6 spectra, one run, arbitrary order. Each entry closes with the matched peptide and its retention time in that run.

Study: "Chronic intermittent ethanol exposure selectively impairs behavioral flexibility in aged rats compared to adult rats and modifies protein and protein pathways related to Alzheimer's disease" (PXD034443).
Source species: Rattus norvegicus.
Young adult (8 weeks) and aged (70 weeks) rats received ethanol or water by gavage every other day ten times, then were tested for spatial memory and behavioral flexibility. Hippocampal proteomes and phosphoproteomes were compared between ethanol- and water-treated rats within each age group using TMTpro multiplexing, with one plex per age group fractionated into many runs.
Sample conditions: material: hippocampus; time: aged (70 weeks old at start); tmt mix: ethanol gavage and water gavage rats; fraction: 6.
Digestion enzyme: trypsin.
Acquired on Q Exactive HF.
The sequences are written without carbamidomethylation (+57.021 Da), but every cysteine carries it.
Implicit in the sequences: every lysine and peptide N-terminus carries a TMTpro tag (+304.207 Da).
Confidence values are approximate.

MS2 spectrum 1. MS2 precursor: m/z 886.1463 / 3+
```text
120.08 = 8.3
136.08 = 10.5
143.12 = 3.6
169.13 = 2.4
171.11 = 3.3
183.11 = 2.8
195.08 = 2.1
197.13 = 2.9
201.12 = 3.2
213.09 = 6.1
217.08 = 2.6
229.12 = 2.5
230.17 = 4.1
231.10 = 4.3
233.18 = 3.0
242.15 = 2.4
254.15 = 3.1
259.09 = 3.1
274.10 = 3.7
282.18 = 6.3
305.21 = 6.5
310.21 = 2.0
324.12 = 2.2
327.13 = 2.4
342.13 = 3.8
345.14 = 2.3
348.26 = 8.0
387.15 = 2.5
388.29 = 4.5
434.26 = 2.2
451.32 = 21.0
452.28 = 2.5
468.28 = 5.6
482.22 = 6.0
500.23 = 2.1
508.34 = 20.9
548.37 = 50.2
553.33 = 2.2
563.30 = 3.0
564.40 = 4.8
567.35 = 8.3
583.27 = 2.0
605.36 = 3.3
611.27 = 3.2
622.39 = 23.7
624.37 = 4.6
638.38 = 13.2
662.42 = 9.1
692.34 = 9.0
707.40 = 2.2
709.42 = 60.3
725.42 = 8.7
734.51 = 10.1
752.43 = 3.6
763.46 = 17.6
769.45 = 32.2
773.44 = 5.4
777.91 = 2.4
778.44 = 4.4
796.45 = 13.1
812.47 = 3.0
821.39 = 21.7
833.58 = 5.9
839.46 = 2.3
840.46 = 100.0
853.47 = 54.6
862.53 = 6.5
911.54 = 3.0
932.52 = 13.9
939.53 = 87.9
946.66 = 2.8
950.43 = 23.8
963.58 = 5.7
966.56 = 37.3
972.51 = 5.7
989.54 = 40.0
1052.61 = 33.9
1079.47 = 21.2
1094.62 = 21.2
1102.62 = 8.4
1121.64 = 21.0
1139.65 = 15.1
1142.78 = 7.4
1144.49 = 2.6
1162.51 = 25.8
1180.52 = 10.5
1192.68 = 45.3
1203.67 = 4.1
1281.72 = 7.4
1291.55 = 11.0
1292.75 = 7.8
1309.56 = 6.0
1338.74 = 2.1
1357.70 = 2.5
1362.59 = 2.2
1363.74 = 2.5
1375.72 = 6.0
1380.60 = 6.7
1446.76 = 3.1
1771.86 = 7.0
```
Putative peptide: YVAAMVLSAAGDTLGYFNGK - 99%
Fragment annotation: 451.32 is y1 +K, 508.34 is y2 +G, 622.39 is y3 +N, 769.45 is y4 +F, 932.52 is y5 +Y, 989.54 is y6 +G, 1102.62 is y7 +L, 1203.67 is y8 +T, 1375.72 is y10 +GD, 1446.76 is y11 +A, 468.28 is b1 +Y, 567.35 is b2 +V, 638.38 is b3 +A, 709.42 is b4 +A, 840.46 is b5 +M, 939.53 is b6 +V, 1052.61 is b7 +L, 1139.65 is b8 +S, 1281.72 is b10 +AA, 1338.74 is b11 +G, 605.36 is y3-NH3, 752.43 is y4-NH3, 972.51 is y6-NH3, 1357.70 is y10-H2O, 1121.64 is b8-H2O, 1192.68 is b9-H2O, 812.47 is a5, 911.54 is a6, 143.12 is int VA-CO, 171.11 is int VA, 183.11 is int LS-H2O, 201.12 is int LS, 217.08 is int DT, 242.15 is int VAA, 274.10 is int GDT, 345.14 is int AGDT, 120.08 is immonium F, 136.08 is immonium Y, 305.21 is whole tag
Elution time: 104.7 minutes

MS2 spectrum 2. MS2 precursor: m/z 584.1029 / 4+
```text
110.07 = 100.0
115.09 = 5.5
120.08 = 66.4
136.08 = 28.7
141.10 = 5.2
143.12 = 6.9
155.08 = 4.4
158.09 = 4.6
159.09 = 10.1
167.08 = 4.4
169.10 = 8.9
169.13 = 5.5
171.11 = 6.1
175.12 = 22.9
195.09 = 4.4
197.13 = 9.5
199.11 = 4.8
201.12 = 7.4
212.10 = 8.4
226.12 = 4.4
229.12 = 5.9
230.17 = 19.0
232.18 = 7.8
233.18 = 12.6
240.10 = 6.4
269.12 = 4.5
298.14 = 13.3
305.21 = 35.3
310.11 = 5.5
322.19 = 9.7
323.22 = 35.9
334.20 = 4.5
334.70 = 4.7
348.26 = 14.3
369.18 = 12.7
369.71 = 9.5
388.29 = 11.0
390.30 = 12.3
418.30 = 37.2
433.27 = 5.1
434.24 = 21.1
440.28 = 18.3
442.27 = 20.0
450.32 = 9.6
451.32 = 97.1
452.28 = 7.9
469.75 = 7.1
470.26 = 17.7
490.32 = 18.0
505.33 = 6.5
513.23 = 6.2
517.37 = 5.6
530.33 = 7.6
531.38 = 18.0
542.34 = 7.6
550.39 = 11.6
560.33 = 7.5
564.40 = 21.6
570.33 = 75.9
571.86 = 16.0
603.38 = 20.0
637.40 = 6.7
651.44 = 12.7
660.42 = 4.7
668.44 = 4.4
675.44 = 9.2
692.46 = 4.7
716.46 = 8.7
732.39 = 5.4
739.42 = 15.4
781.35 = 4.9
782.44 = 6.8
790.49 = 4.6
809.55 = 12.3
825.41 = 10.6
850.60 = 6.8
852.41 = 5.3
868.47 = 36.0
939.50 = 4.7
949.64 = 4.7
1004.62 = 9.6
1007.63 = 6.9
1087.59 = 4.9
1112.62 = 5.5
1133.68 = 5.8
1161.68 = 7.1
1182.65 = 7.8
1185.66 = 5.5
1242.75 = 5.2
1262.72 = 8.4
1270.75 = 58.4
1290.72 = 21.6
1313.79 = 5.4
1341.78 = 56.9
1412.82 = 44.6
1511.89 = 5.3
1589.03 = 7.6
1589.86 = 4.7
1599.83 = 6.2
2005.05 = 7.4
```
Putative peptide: LKEYEAAVEQLK - 99%
Fragment annotation: 451.32 is y1 +K, 564.40 is y2 +L, 692.46 is y3 +Q, 418.30 is b1 +L, 850.60 is b2 +K, 490.32 is b3++ +E, 571.86 is b4++ +Y, 675.44 is y3-NH3, 390.30 is a1, 136.08 is immonium Y, 305.21 is whole tag
Elution time: 74.8 minutes

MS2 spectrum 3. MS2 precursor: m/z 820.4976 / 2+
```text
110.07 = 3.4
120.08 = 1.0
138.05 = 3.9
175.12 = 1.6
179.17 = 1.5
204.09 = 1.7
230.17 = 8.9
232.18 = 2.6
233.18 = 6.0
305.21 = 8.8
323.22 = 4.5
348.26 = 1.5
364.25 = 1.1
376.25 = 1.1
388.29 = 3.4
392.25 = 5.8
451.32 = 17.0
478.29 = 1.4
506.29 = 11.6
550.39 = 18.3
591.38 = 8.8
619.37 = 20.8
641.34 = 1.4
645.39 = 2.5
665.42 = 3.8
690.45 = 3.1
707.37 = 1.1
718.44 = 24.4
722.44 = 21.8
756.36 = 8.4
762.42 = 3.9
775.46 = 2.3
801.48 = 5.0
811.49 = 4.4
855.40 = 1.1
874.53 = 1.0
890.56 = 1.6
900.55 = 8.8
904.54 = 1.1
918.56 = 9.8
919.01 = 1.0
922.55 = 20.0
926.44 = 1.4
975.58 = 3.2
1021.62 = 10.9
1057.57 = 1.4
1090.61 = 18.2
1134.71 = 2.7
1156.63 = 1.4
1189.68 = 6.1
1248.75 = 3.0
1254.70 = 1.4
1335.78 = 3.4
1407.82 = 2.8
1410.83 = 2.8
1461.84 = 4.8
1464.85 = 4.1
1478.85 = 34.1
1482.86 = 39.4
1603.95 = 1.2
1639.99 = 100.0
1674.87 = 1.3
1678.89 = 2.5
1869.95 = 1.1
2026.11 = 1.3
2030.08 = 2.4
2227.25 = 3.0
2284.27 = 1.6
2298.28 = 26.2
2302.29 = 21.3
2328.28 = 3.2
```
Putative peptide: SNIVTVGDVK - 99%
Fragment annotation: 451.32 is y1 +K, 550.39 is y2 +V, 665.42 is y3 +D, 722.44 is y4 +G, 922.55 is y6 +TV, 1021.62 is y7 +V, 1134.71 is y8 +I, 1248.75 is y9 +N, 392.25 is b1 +S, 506.29 is b2 +N, 619.37 is b3 +I, 718.44 is b4 +V, 918.56 is b6 +TV, 975.58 is b7 +G, 1090.61 is b8 +D, 1189.68 is b9 +V, 904.54 is y6-H2O, 801.48 is b5-H2O, 900.55 is b6-H2O, 364.25 is a1, 478.29 is a2, 591.38 is a3, 690.45 is a4, 890.56 is a6, 811.49 is prec-H2O++, 1639.99 is prec, 305.21 is whole tag
Elution time: 58.8 minutes

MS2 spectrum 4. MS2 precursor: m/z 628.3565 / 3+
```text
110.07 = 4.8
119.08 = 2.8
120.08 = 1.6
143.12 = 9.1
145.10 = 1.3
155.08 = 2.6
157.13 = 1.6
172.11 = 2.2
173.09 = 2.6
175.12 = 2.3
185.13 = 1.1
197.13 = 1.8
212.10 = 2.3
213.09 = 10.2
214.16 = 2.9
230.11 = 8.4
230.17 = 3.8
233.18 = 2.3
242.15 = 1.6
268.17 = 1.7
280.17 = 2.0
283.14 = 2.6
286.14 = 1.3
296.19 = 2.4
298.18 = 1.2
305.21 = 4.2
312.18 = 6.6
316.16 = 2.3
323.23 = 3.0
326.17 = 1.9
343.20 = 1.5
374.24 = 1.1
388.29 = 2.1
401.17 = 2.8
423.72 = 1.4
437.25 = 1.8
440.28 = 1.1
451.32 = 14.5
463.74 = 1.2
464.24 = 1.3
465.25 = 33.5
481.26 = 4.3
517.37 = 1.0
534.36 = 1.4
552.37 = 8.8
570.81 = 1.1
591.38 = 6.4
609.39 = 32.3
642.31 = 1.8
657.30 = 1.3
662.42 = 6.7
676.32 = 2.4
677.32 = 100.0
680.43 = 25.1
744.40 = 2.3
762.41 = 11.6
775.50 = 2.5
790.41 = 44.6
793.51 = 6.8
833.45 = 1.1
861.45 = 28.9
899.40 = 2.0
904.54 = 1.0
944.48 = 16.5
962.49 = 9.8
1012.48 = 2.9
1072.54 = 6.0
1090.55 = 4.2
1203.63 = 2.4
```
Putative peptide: CPDIATQLAGTK - 99%
Fragment annotation: 451.32 is y1 +K, 552.37 is y2 +T, 609.39 is y3 +G, 680.43 is y4 +A, 793.51 is y5 +L, 465.25 is b1 +C, 677.32 is b3 +PD, 790.41 is b4 +I, 861.45 is b5 +A, 962.49 is b6 +T, 1090.55 is b7 +Q, 1203.63 is b8 +L, 534.36 is y2-H2O, 591.38 is y3-H2O, 296.19 is y3-H2O++, 662.42 is y4-H2O, 775.50 is y5-H2O, 904.54 is y6-NH3, 944.48 is b6-H2O, 1072.54 is b7-H2O, 437.25 is a1, 762.41 is a4, 833.45 is a5, 145.10 is int AT-CO, 155.08 is int AT-H2O, 157.13 is int IA-CO, 173.09 is int AT, 185.13 is int IA, 212.10 is int TQ-H2O, 213.09 is int PD, 214.16 is int QL-CO, 230.11 is int TQ, 242.15 is int QL, 326.17 is int PDI, 343.20 is int TQL, 305.21 is whole tag
Elution time: 63.5 minutes

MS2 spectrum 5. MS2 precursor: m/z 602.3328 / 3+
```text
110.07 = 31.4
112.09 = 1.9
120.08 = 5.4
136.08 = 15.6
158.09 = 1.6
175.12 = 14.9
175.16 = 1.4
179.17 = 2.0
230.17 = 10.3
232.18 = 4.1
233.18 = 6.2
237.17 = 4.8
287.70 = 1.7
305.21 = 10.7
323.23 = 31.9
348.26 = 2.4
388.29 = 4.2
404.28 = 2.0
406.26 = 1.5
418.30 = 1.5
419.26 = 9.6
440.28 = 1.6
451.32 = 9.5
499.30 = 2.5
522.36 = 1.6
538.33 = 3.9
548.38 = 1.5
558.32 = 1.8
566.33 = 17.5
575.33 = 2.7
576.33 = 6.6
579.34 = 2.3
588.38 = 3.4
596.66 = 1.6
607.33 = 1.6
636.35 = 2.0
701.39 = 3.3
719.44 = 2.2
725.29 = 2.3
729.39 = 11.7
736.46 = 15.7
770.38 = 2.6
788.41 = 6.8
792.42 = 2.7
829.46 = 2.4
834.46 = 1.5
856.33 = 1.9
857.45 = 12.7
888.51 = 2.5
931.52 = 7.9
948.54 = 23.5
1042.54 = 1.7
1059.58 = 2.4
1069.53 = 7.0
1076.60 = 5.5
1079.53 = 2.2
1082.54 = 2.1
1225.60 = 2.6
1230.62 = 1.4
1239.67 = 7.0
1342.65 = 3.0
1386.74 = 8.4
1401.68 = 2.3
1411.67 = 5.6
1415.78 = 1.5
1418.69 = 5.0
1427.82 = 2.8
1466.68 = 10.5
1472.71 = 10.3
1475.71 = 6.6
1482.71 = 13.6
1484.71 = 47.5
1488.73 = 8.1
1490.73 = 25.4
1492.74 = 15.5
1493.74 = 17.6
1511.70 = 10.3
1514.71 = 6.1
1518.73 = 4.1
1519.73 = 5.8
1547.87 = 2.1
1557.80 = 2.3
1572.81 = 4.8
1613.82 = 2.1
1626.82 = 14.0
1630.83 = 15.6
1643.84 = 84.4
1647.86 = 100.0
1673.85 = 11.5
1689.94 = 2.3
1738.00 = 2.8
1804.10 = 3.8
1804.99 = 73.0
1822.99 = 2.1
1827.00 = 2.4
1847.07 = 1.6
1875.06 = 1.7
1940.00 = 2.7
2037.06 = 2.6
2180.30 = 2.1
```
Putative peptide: NFYQPDKER - 99%
Fragment annotation: 175.12 is y1 +R, 736.46 is y3 +KE, 948.54 is y5 +PD, 1076.60 is y6 +Q, 1239.67 is y7 +Y, 1386.74 is y8 +F, 419.26 is b1 +N, 566.33 is b2 +F, 729.39 is b3 +Y, 857.45 is b4 +Q, 1069.53 is b6 +PD, 158.09 is y1-NH3, 719.44 is y3-NH3, 834.46 is y4-NH3, 931.52 is y5-NH3, 1059.58 is y6-NH3, 538.33 is a2, 701.39 is a3, 829.46 is a4, 596.66 is prec-NH3+++, 1804.99 is prec, 112.09 is immonium R-NH3, 120.08 is immonium F, 136.08 is immonium Y, 305.21 is whole tag
Elution time: 37.6 minutes

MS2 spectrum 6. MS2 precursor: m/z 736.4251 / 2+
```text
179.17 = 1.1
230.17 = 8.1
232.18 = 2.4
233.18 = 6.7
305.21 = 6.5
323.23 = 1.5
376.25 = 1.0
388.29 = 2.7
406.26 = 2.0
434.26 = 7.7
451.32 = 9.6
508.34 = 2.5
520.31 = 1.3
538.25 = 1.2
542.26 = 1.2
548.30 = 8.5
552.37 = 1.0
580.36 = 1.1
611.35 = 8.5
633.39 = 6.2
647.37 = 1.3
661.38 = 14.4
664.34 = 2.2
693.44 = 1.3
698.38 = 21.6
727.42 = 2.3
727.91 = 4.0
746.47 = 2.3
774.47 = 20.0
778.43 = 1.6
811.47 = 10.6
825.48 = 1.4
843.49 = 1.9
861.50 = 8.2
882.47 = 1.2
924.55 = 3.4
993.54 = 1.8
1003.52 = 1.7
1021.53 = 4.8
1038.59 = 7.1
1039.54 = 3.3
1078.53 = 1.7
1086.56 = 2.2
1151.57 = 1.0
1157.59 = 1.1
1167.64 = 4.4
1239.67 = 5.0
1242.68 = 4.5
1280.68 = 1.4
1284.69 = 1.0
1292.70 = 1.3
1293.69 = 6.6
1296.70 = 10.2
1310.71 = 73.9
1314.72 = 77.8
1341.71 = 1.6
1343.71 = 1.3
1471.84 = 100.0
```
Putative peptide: ENLLSCK - 99%
Fragment annotation: 451.32 is y1 +K, 611.35 is y2 +C, 698.38 is y3 +S, 811.47 is y4 +L, 924.55 is y5 +L, 1038.59 is y6 +N, 434.26 is b1 +E, 548.30 is b2 +N, 661.38 is b3 +L, 774.47 is b4 +L, 861.50 is b5 +S, 1021.53 is b6 +C, 843.49 is b5-H2O, 1003.52 is b6-H2O, 406.26 is a1, 520.31 is a2, 633.39 is a3, 746.47 is a4, 993.54 is a6, 727.42 is prec-H2O++, 727.91 is prec-NH3++, 1471.84 is prec, 305.21 is whole tag
Elution time: 53.5 minutes